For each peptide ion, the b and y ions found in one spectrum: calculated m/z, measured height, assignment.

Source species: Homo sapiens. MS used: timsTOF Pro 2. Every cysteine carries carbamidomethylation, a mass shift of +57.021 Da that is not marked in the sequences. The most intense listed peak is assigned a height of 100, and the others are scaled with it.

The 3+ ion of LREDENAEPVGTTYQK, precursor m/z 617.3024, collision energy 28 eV
[270.192,2] <b2>
[275.171,2] <y2>
[320.669,3] <y5^2>
[322.156,4] <b5^2>
[379.177,10] <b6^2>
[399.235,3] <b3>
[414.696,13] <b7^2>
[438.235,8] <y3>
[447.240,44] <y8^2>
[479.217,13] <b8^2>
[511.761,4] <y9^2>
[514.262,4] <b4>
[527.744,8] <b9^2>
[539.282,4] <y4>
[577.278,5] <b10^2>
[604.301,2] <y11^2>
[605.789,3] <b11^2>
[640.330,2] <y5>
[643.305,10] <b5>
[656.312,1] <b12^2>
[697.352,34] <y6>
[706.836,1] <b13^2>
[757.348,22] <b6>
[796.420,15] <y7>
[828.385,35] <b7>
[852.397,3] <b15^2>
[893.473,100] <y8>
[957.427,50] <b8>
[1022.515,3] <y9>
[1093.552,1] <y10>
[1153.548,1] <b10>
[1311.618,2] <b12>

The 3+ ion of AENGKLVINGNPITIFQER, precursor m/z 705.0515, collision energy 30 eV
[304.162,20] <y2>
[315.130,20] <b3>
[372.151,17] <b4>
[432.220,18] <y3>
[470.267,26] <b9^2>
[498.777,27] <b10^2>
[500.246,10] <b5>
[502.282,83] <y8^2>
[555.799,49] <b11^2>
[559.304,23] <y9^2>
[579.289,41] <y4>
[604.325,25] <b12^2>
[613.330,17] <b6>
[644.836,14] <y11^2>
[660.867,35] <b13^2>
[692.373,60] <y5>
[701.378,15] <y12^2>
[711.391,40] <b14^2>
[712.399,33] <b7>
[750.912,21] <y13^2>
[793.420,100] <y6>
[825.483,24] <b8>
[841.467,14] <b16^2>
[905.497,13] <b17^2>
[906.504,47] <y7>
[939.526,14] <b9>
[957.034,19] <y17^2>
[996.547,32] <b10>
[1003.557,30] <y8>
[1110.590,52] <b11>
[1117.600,16] <y9>
[1174.621,10] <y10>
[1421.775,3] <b14>

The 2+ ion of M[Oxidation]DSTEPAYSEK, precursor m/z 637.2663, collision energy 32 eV
[263.070,34] <b2>
[350.102,9] <b3>
[363.187,28] <y3>
[451.149,21] <b4>
[526.251,15] <y4>
[580.192,15] <b5>
[597.288,14] <y5>
[694.341,100] <y6>
[748.282,21] <b7>
[823.383,23] <y7>
[911.345,10] <b8>
[924.431,41] <y8>
[1011.463,13] <y9>
[1126.490,7] <y10>
[1127.420,3] <b10>

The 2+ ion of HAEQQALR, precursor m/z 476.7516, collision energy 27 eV
[209.103,36] <b2>
[359.240,30] <y3>
[466.204,38] <b4>
[487.299,36] <y4>
[594.263,51] <b5>
[615.357,30] <y5>
[665.300,33] <b6>
[744.400,65] <y6>
[778.384,51] <b7>
[815.437,100] <y7>

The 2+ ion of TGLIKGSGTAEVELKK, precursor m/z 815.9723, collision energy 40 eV
[272.160,36] <b3>
[275.208,37] <y2>
[385.245,30] <b4>
[513.340,28] <b5>
[517.334,48] <y4>
[570.361,19] <b6>
[616.403,33] <y5>
[657.393,33] <b7>
[745.445,26] <y6>
[816.483,100] <y7>
[886.499,34] <b10>
[917.530,6] <y8>
[974.552,6] <y9>
[1015.542,32] <b11>
[1061.584,31] <y10>
[1114.610,16] <b12>
[1118.605,14] <y11>
[1243.653,6] <b13>
[1246.700,6] <y12>
[1356.737,34] <b14>

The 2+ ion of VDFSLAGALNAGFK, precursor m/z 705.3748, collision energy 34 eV
[215.103,3] <b2>
[294.181,5] <y2>
[351.203,7] <y3>
[362.171,8] <b3>
[422.240,9] <y4>
[449.203,24] <b4>
[536.283,17] <y5>
[562.287,18] <b5>
[633.324,15] <b6>
[649.367,18] <y6>
[690.346,6] <b7>
[720.404,22] <y7>
[761.383,5] <b8>
[777.425,91] <y8>
[848.462,100] <y9>
[874.467,3] <b9>
[961.547,27] <y10>
[988.510,6] <b10>
[1048.579,9] <y11>
[1059.547,3] <b11>
[1116.568,1] <b12>
[1195.647,7] <y12>
[1310.674,3] <y13>

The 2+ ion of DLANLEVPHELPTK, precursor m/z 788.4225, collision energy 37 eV
[229.118,23] <b2>
[300.155,26] <b3>
[345.213,36] <y3>
[414.198,32] <b4>
[458.297,23] <y4>
[527.282,64] <b5>
[587.340,30] <y5>
[656.325,61] <b6>
[724.399,31] <y6>
[755.393,32] <b7>
[821.452,100] <y7>
[920.520,45] <y8>
[989.505,7] <b9>
[1049.563,28] <y9>
[1118.548,13] <b10>
[1162.647,26] <y10>
[1231.632,27] <b11>
[1276.690,32] <y11>
[1347.727,12] <y12>
[1429.732,12] <b13>

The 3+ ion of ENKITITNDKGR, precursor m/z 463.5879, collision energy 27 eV
[232.140,35] <y2>
[238.135,26] <y4^2>
[295.156,17] <y5^2>
[345.680,24] <y6^2>
[360.235,41] <y3>
[372.188,13] <b3>
[402.222,20] <y7^2>
[452.746,67] <y8^2>
[475.262,27] <y4>
[485.272,3] <b4>
[509.288,18] <y9^2>
[573.336,26] <y10^2>
[586.320,26] <b5>
[589.305,100] <y5>
[607.822,29] <b11^2>
[630.357,6] <y11^2>
[690.353,72] <y6>
[699.404,15] <b6>
[803.437,10] <y7>
[904.485,40] <y8>
[1017.569,9] <y9>

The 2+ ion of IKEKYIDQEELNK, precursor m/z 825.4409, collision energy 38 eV
[374.240,97] <y3>
[662.387,40] <b5>
[760.384,38] <y6>
[775.471,100] <b6>
[890.498,52] <b7>
[1279.653,42] <y10>
[1408.695,48] <y11>